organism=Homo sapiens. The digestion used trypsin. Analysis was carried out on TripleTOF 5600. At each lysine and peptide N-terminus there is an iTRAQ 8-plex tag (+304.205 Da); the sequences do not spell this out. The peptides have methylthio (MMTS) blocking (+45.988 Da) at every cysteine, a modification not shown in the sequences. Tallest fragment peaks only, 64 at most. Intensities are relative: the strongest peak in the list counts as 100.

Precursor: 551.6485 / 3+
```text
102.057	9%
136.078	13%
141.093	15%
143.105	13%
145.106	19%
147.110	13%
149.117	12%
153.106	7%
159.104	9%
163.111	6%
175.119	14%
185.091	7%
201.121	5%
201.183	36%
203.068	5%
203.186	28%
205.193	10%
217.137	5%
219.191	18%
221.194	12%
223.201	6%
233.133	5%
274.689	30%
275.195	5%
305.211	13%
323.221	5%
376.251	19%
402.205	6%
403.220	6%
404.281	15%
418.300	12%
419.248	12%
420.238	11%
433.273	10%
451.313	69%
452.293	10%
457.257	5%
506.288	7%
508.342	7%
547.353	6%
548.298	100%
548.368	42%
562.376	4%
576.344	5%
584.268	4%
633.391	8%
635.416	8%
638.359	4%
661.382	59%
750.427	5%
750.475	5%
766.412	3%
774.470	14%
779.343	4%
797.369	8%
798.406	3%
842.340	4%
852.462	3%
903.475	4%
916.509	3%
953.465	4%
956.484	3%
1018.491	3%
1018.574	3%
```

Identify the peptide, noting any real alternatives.
AGDLLEDSPK [confident, 99%]

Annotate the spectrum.
185.091: int. SP
203.068: int. DS
274.689: y2²⁺
305.211: whole tag
376.251: b1
433.273: b2
451.313: y1
548.298: b3
548.368: y2
633.391: a4
661.382: b4
750.427: y4
774.470: b5

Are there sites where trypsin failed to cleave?
None.

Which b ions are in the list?
b1, b2, b3, b4 and b5.